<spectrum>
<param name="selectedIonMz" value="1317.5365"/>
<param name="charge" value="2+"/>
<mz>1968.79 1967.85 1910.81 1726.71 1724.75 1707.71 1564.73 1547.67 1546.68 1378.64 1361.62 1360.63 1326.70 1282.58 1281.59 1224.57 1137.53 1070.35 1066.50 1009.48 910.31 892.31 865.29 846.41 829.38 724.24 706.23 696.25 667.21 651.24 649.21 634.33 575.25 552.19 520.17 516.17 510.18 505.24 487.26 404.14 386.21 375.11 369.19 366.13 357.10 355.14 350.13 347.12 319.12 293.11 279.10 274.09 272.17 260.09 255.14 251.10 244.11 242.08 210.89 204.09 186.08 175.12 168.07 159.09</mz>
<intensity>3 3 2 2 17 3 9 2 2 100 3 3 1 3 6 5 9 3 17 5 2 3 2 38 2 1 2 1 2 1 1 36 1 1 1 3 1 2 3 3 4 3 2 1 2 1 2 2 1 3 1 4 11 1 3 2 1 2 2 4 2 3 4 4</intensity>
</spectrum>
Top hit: DGSDYEGWC[+57.0215]WPGSAGYPDFTNPR (prob. 0.99)
Modified residues: carbamidomethylation on C9
Error: +1.2 ppm
Intensity explained: 89%
Measured neutral mass: 2633.058 Da
Order not fixed by the main ion series: D1-S3, Y5-E6, P17-D18
Explained peaks: y13 at 1378.64 | y7 at 846.41 | y5 at 634.33 | y15 at 1724.75 | y9 at 1066.50 | y2 at 272.17 | y14 at 1564.73 | y10 at 1137.53 | y12 at 1281.59 | y8 at 1009.48 | y11 at 1224.57 | y3 at 386.21 | W immonium at 159.09 | y1 at 175.12 | y4 at 487.26 | y17 at 1967.85 | y13-NH3 at 1361.62 | y2-NH3 at 255.14 | y15-NH3 at 1707.71 | b9 at 1070.35 | b4 at 375.11 | y13-H2O at 1360.63 | b8-H2O at 892.31 | int(GWC[+57.0215]) at 404.14 | int(YE) at 293.11 | y16 at 1910.81 | b8 at 910.31 | b6 at 667.21 | int(YEG) at 350.13 | y3-NH3 at 369.19 | y7-NH3 at 829.38 | b4-H2O at 357.10 | y14-NH3 at 1547.67 | b7-H2O at 706.23 | int(DY-CO) at 251.10 | b3-H2O at 242.08 | a4 at 347.12 | b6-H2O at 649.21 | a7 at 696.25 | b7 at 724.24 | int(GW) at 244.11 | int(DY) at 279.10 | b5-H2O at 520.17 | int(PDFTN) at 575.25 | b3 at 260.09

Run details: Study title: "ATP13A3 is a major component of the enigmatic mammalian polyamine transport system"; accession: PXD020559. The material is from Cricetulus griseus. The sample was digested using trypsin. Tandem mass spectra were obtained on Q Exactive HF. Processing: isotope clusters collapsed and converted to charge 1; other peaks left as measured.